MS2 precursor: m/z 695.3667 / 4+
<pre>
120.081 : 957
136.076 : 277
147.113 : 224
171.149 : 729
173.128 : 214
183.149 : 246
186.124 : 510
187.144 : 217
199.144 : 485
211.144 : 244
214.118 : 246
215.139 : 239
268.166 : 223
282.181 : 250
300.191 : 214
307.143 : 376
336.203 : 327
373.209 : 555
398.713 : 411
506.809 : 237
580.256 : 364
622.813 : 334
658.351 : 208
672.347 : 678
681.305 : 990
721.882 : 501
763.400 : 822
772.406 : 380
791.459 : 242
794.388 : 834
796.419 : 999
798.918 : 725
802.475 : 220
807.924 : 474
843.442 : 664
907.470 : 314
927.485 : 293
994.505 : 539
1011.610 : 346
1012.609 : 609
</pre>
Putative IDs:
#1 VVHLLNDQHMGVVTAAVSLITC(+57.02)LC(+57.02)K	near certain, 99%
Formula: C120H204N34O35S3 | Matched intensity: 62% | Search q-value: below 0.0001 | Protein match: AP-2 complex subunit alpha-1 (Ap2a1, P17426) | Position in protein: 192-216 | Taxon: Mus musculus | Observed mass: 2777.438 Da
Assignments:
147.11	y1
171.15	a2
187.14	IT-CO internal
199.14	b2
215.14	IT internal
282.18	VVT-H2O internal
300.19	VVT internal
307.14	y2
336.20	b3
580.26	y4
622.81	b11++
672.35	b12++
681.31	y5
721.88	b13++
763.40	b14-H2O++
772.41	b14++
794.39	y6
798.92	b15-H2O++
807.92	b15++
843.44	b16++
907.47	y7
927.49	b18-H2O++
994.51	y8

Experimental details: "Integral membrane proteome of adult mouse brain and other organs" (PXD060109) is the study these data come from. The sample under study is from Mus musculus. Sample conditions: genotype: wild type; material: forebrain; extract: integral membrane fraction (carbonate-extracted); time: adult. Peptides were produced with trypsin as the protease.